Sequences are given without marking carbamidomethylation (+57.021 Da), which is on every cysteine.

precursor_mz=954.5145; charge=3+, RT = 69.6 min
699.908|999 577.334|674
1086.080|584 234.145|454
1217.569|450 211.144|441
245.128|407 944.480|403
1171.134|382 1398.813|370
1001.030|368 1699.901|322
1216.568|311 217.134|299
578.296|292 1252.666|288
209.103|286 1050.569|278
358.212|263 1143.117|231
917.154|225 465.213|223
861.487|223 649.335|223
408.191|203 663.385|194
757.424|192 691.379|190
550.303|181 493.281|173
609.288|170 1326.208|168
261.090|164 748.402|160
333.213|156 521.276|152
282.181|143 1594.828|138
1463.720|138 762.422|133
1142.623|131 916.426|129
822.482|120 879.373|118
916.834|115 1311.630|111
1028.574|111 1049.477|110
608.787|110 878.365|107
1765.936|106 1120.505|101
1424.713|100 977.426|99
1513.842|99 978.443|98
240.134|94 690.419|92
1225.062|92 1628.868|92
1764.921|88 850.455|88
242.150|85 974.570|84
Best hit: LPFYGIAVLCVDDPNVREILPFVSK (0.99)
Theoretical neutral mass: 2860.5197 Da
Matched intensity: 70%
Source protein: UDP-N-acetylmuramate--L-alanine ligase (murC, Q0K6M5)
Location: 207-231
Species: Cupriavidus necator
Measured neutral mass: 2860.522 Da
Stretches of unproven order: L1-P2, C10-V11, P14-I19, P21-F22, S24-K25
Assignments:
  211.14 b2
  217.13 internal PF-CO
  234.15 y2
  242.15 internal GIA
  245.13 internal PF
  333.21 y3
  358.21 b3
  408.19 internal PFY
  465.21 internal PFYG
  493.28 a4
  521.28 b4
  550.30 a5
  577.33 y5
  578.30 b5
  649.34 internal PFYGIA
  663.39 a6
  690.42 y6
  691.38 b6
  699.91 y12++
  757.42 y13++
  762.42 b7
  861.49 b8
  944.48 y16++
  974.57 b9
  1001.03 y17++
  1050.57 y18++
  1086.08 y19++
  1142.62 y20++
  1143.12 y20++ M+1
  1171.13 y21++
  1252.67 y22++
  1326.21 y23++
  1398.81 y12
  1463.72 b13
  1513.84 y13
  1628.87 y14

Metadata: Derived from Cupriavidus necator H16. Sample details: strain: H16 (DSM 428); genome: GCA_000009285.2; material: whole cells; setting: chemostat steady state; medium: minimal medium, ammonium limitation (fructose carbon source); dilution rate: 0.20 per hour. Digestion protease: trypsin. MS instrument: Q Exactive HF | fragmentation: HCD.